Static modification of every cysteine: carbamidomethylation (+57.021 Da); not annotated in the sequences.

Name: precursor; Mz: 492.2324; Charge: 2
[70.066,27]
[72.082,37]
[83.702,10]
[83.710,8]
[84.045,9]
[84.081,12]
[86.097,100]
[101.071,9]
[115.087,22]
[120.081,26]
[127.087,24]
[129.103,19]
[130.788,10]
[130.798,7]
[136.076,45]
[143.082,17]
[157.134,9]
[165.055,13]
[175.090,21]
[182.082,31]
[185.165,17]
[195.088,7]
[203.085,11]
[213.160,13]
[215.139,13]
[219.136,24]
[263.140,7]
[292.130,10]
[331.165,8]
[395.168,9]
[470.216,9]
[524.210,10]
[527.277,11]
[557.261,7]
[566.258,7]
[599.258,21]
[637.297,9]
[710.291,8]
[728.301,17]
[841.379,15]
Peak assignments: y4 470.22, y5 +E 599.26, y6 +E 728.30, y7 +L 841.38, b2 +AA 143.08, y6-H2O 710.29, a2 115.09, int EGHA 395.17, imm E-H2O 84.05, imm L/I 86.10
Proposed sequence: AALEEGHAW (0.99)
Mods: none | Molecular formula: C44H62N12O14 | Mass error: -0.6 ppm | Explained intensity: 33% | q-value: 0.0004 | Source protein: Growth factor receptor-bound protein 10 (GRB10, Q13322) | Location: 454-462 | Taxon: Homo sapiens | Precursor neutral mass: 982.450 Da

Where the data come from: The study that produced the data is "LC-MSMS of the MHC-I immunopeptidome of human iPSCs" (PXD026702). Sampled organism(s): Homo sapiens. Sample details: strain: Fibro-iPSC; material: cells; treatment: interferon gamma; dose: 40 ng/mL; time: 72 hours; extract: MHC class I immunoprecipitation (W6/32). Data were acquired on peptides that had not been treated with a protease. The mass spectrometer used for acquisition was Q Exactive HF.